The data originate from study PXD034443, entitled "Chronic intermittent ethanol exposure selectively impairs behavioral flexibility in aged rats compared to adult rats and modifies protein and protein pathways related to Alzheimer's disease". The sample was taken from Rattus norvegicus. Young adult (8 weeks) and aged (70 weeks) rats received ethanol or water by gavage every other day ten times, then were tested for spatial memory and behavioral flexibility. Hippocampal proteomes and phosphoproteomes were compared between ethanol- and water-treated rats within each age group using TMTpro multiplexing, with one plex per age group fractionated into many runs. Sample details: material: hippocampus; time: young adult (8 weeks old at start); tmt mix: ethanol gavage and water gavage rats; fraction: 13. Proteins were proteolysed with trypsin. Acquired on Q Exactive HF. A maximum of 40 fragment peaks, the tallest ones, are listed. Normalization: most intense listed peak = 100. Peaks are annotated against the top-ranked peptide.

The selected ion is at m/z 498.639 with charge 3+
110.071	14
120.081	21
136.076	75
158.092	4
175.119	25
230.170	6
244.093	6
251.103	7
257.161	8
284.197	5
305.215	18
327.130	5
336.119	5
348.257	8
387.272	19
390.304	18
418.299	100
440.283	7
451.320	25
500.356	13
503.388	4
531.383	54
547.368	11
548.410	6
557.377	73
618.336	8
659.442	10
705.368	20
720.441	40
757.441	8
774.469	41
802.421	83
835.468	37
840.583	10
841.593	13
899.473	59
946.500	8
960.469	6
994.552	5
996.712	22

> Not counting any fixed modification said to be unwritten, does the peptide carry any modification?
Yes, this peptide has a TMTpro tag on the N-terminus.

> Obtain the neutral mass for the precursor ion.
First m/z − 1.00728, then × 3: 1492.895 Da.

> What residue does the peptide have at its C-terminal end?
It is arginine (R).

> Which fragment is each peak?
{"y(1) +R": 175.119, "y(3) +IV": 387.272, "y(4) +L": 500.356, "y(5) +G": 557.377, "y(6) +Y": 720.441, "y(7) +D": 835.468, "b(1) +[TMTpro]-L": 418.299, "b(2) +L": 531.383, "b(3) +Q": 659.442, "b(4) +D": 774.469, "b(6) +YG": 994.552, "y(1)-17": 158.092, "y(2)-17": 257.161, "y(8)-17": 946.500, "b(4)-17": 757.441, "a(1)": 390.304, "a(2)": 503.388, "QD internal": 244.093, "GLI internal": 284.197, "DYG internal": 336.119, "Imm-Y": 136.076, "intact tag": 305.215}

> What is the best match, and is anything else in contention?
[TMTpro]-LLQDYGLIVR, probability 0.99

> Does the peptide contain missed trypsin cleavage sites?
No missed cleavages.